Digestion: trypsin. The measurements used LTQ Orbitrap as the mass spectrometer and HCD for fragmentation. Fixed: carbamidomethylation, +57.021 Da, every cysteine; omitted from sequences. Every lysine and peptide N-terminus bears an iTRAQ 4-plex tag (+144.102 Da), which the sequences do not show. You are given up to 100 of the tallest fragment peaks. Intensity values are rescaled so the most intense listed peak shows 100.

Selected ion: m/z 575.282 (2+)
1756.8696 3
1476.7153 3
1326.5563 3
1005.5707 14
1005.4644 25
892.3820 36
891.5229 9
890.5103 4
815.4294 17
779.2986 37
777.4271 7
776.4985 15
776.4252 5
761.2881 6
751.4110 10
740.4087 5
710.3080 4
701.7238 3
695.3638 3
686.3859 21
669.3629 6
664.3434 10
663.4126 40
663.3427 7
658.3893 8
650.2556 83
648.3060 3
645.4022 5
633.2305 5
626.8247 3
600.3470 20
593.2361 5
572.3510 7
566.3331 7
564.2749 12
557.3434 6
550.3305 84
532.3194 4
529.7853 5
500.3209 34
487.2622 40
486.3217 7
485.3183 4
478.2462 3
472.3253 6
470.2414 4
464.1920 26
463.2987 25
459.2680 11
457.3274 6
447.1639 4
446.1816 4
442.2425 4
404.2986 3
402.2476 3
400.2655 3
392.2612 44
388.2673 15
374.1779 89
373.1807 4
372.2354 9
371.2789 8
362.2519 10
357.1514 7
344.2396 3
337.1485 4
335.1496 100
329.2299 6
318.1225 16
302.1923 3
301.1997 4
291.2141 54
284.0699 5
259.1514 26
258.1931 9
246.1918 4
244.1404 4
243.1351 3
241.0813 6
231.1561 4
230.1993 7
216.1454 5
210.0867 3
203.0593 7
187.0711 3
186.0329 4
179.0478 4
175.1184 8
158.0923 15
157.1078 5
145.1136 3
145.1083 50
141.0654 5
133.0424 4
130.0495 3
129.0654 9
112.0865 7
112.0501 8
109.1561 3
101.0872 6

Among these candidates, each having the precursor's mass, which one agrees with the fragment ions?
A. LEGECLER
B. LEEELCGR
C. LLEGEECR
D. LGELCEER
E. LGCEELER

The answer is C. Totals of matched b and y ions: 3 for A, 3 for B, 13 for C, 5 for D and 3 for E.

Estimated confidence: 90%
Peaks accounted for: 112.0865 -> immonium R-NH3, 133.0424 -> immonium C(cam), 145.1083 -> cleaved tag, 157.1078 -> y1-H2O, 158.0923 -> y1-NH3, 175.1184 -> y1, 230.1993 -> a1, 258.1931 -> b1, 318.1225 -> y2-NH3, 335.1496 -> y2, 371.2789 -> b2, 446.1816 -> y3-H2O, 447.1639 -> y3-NH3, 464.1920 -> y3, 472.3253 -> a3, 500.3209 -> b3, 557.3434 -> b4, 593.2361 -> y4, 633.2305 -> y5-NH3, 650.2556 -> y5, 658.3893 -> a5, 686.3859 -> b5, 761.2881 -> y6-H2O, 779.2986 -> y6, 815.4294 -> b6, 892.3820 -> y7